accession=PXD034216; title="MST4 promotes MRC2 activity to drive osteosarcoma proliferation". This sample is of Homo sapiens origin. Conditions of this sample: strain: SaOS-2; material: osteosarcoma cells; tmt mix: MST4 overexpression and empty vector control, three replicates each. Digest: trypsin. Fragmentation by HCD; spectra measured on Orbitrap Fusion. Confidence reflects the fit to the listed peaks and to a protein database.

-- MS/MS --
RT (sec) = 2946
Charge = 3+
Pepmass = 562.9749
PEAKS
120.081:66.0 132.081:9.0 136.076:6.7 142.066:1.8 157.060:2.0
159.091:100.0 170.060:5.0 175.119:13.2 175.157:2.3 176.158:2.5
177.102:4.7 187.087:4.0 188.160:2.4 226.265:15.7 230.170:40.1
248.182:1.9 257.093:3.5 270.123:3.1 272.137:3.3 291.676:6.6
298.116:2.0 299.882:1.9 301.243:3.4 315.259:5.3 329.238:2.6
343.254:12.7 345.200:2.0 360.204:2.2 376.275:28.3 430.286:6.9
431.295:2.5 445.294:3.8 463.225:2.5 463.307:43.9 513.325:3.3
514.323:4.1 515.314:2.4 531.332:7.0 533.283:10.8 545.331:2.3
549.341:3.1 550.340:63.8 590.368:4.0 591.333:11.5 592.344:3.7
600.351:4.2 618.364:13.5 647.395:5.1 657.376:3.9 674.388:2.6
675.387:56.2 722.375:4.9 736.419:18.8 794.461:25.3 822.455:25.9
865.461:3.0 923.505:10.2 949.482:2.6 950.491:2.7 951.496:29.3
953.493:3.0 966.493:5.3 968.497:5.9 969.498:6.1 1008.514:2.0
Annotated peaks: 376.275: y1, 463.307: y2, 550.340: y3, 736.419: y4, 865.461: y5, 343.254: b1, 430.286: b2, 531.332: b3, 618.364: b4, 675.387: b5, 822.455: b6, 951.496: b7, 445.294: y2-H2O, 513.325: b3-H2O, 600.351: b4-H2O, 657.376: b5-H2O, 315.259: a1, 590.368: a4, 647.395: a5, 794.461: a6, 923.505: a7, 120.081: imm(F), 159.091: imm(W), 230.170: tag ion
Suggested sequence: [+229.1629]-LSTSGFEWSSK[+229.1629]
Assignment confidence: near certain, 99%
Competing matches: none found
Modifications: a TMT 6/10/11-plex tag on the N-terminus and a TMT 6/10/11-plex tag on K11
Molecular formula: C71[13C]8H121N15[15N]2O23
Calculated mass: 1685.9030 Da
Error: -0.1 ppm
Precursor neutral mass: 1685.903 Da
Order not fixed by the main ion series: none